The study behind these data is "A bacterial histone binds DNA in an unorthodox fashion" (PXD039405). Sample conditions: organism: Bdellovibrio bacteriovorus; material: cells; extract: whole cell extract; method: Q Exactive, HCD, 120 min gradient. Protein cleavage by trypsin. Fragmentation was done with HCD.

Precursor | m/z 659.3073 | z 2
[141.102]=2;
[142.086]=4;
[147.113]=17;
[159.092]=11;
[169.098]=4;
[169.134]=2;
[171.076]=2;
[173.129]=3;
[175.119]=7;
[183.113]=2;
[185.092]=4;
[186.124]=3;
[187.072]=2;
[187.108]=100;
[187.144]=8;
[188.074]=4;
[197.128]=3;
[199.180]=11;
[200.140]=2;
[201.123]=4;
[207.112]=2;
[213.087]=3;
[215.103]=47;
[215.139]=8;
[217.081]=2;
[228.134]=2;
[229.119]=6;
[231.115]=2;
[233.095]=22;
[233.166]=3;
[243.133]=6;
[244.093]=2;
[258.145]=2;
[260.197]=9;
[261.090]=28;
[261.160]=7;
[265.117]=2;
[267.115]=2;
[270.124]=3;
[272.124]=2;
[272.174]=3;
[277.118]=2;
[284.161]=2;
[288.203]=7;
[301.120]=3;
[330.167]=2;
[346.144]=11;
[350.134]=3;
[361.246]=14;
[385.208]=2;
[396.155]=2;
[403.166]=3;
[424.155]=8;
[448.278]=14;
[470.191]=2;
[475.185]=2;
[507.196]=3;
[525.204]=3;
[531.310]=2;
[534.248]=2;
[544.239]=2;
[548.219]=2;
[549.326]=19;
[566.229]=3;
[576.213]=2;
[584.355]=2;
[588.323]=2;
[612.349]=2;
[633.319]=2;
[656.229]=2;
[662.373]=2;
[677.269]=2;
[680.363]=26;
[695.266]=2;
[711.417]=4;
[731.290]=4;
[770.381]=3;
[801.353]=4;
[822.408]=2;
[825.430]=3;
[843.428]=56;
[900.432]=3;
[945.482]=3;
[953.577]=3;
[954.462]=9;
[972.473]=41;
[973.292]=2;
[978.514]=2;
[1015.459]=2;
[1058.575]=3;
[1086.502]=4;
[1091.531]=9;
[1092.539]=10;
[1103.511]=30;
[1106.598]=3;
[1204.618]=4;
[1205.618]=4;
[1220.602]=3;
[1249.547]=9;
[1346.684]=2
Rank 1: DVMEYMTSTIK (confidence 0.99)
PTMs: none
Molecular formula: C56H92N12O20S2
Precursor error: +0.6 ppm
Share of listed intensity explained: 65%
Source protein: ABC transporter (B9G79_17505, A0A1Z3NCP7)
Residues: 191-201
Precursor neutral mass: 1316.600 Da
Stretches of unproven order: D1-V2
Matched peaks: y1 at 147.113; y2 at 260.197; y3 at 361.246; y4 at 448.278; y5 at 549.326; y6 at 680.363; y7 at 843.428; y8 at 972.473; y9 at 1103.511; b2 at 215.103; b3 at 346.144; b4 at 475.185; y5-H2O at 531.310; y8-H2O at 954.462; a2 at 187.108; TI-CO internal at 187.144; TI-H2O internal at 197.128; TI internal at 215.139; VM internal at 231.115; MT internal at 233.095; ME internal at 261.090; MEY internal at 424.155; EYMT internal at 525.204